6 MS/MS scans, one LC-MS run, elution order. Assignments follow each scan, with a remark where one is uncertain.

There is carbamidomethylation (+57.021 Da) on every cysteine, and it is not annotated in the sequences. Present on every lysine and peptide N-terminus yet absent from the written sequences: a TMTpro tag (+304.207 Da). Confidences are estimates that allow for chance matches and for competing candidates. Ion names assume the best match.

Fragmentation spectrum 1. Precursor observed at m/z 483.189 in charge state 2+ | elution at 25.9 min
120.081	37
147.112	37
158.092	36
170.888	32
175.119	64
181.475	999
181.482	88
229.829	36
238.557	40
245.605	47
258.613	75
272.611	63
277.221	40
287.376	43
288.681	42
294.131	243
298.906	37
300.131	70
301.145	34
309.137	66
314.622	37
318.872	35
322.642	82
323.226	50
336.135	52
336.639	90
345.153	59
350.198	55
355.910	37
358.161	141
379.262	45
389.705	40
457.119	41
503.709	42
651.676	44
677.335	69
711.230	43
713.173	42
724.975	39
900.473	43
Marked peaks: no assignments
Candidates: unassigned

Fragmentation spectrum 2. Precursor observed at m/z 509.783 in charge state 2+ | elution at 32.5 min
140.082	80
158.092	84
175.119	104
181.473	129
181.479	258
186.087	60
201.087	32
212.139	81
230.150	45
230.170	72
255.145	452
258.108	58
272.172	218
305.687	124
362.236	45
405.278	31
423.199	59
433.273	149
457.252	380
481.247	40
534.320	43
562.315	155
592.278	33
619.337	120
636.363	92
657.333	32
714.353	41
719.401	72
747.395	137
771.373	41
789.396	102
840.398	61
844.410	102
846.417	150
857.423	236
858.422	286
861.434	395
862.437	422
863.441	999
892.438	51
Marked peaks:
mz,ion
175.119,y1
272.172,y2
457.252,y4
657.333,y6
362.236,b1
433.273,b2
562.315,b3
619.337,b4
747.395,b5
158.092,y1-NH3
255.145,y2-NH3
405.278,a2
534.320,a3
719.401,a5
258.108,int(AEG)
Candidates:
  GAEGQPR | 90%

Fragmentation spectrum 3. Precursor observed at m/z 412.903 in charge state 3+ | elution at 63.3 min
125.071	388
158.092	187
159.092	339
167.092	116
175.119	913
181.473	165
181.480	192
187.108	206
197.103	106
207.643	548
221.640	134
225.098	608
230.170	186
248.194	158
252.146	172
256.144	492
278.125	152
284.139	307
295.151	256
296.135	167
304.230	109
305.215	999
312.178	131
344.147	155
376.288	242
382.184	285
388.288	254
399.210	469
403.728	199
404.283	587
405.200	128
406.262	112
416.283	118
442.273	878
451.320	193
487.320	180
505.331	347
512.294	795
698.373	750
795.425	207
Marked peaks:
mz,ion
175.119,y1
312.178,y2
399.210,y3
512.294,y4
698.373,y5
795.425,y6
442.273,b1
221.640,b1++
158.092,y1-NH3
295.151,y2-NH3
382.184,y3-NH3
197.103,int(SH-CO)
225.098,int(SH)
256.144,int(PW-CO)
284.139,int(PW)
159.092,immonium W
305.215,tag ion
Candidates:
  HPWISHR | 98%

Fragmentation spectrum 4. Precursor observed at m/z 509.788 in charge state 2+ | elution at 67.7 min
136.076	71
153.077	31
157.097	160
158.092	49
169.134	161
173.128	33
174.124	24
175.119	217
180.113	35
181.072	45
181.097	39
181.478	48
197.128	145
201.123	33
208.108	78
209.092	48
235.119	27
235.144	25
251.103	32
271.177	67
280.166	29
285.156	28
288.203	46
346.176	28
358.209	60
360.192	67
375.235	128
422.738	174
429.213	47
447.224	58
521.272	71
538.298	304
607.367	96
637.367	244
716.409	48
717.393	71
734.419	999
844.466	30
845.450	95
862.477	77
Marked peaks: no assignments
Candidates: not identified

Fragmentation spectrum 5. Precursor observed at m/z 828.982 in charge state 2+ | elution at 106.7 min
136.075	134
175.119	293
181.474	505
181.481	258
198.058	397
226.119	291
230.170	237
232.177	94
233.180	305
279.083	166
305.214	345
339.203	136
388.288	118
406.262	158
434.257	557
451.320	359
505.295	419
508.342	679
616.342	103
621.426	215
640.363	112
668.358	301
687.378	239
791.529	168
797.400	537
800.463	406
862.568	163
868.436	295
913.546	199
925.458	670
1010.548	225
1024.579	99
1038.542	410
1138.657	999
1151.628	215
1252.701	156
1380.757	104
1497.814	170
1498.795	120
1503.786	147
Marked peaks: no assignments
Candidates: unknown

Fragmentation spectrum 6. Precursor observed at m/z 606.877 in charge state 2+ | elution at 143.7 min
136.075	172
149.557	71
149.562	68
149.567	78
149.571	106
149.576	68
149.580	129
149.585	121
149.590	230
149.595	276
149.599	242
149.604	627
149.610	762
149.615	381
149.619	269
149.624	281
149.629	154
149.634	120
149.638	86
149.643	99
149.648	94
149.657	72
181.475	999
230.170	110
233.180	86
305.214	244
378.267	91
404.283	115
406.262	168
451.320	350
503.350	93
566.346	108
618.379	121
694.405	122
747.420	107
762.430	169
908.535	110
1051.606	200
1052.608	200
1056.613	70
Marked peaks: no assignments
Candidates: no peptide assigned

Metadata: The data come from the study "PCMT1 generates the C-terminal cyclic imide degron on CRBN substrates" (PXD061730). Species listed for the study: Homo sapiens and Mus musculus. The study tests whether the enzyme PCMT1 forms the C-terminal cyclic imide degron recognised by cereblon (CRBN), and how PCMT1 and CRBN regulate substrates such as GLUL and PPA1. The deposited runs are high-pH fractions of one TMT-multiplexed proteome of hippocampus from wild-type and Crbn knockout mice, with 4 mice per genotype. Sample details: run type: fraction series; material: hippocampus; tmt channels: wild type and Crbn knockout mice (4 each); fraction: 4. The protease here was trypsin. The instrument was Orbitrap Eclipse, and the fragmentation method was HCD.